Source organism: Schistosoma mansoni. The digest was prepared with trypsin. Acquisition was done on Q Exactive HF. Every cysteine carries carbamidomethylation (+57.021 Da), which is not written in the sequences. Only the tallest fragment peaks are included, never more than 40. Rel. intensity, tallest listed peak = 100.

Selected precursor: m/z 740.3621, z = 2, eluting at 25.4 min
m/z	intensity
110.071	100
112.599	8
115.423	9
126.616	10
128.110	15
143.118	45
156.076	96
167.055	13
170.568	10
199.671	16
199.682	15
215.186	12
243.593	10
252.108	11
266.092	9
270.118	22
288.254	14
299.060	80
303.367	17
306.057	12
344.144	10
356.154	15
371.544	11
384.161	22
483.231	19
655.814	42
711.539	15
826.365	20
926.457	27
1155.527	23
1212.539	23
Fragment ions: Imm-H = 110.071; a2+ = 143.118; y1+ = 156.076; y2-H2O+ = 252.108; y2+ = 270.118; internal-DEV = 344.144; internal-PSGN = 356.154; y3+ = 384.161; y4+ = 483.231; y7+ = 826.365
Putative peptide: GLPSGNKDEVVNNH
Certainty: highly likely
Competing matches: n/a
Modifications: none
Formula: C61H98N20O23
Calculated mass: 1478.7114 Da
Explained intensity: 48%
Source protein: RNA helicase (A0A3Q0KVF3)
Position in protein: 436-449
Protein's organism: Schistosoma mansoni
Measured neutral mass: 1478.710 Da
Order not shown by the fragments: G1-K7, D8-V10